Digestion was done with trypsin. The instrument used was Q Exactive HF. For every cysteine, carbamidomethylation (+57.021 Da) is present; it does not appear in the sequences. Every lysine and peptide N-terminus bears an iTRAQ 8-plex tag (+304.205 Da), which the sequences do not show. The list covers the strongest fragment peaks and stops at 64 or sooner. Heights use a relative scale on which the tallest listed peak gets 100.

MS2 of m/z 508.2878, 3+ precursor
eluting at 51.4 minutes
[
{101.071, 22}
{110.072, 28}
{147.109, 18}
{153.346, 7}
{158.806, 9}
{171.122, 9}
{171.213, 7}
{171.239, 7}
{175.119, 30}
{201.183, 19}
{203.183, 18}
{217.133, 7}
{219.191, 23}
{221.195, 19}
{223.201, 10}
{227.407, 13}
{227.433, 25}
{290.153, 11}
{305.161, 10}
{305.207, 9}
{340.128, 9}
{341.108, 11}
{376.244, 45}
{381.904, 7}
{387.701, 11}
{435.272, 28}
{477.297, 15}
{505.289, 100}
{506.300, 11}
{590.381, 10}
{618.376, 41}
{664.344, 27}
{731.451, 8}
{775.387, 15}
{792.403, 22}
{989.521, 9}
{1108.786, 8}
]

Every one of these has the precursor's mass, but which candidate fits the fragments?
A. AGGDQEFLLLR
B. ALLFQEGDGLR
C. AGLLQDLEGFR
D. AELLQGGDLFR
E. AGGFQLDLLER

D fits best. Per candidate, the matched b and y ions number 2 for A, 2 for B, 2 for C, 8 for D and 2 for E.

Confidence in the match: 99%
Peak assignments:
  175.119 y1 +R
  435.272 y3 +LF
  664.344 y6 +GGD
  792.403 y7 +Q
  376.244 b1 +A
  505.289 b2 +E
  618.376 b3 +L
  731.451 b4 +L
  305.161 y2-NH3
  775.387 y7-NH3
  387.701 y7-H2O++
  477.297 a2
  590.381 a3
  101.071 Q immonium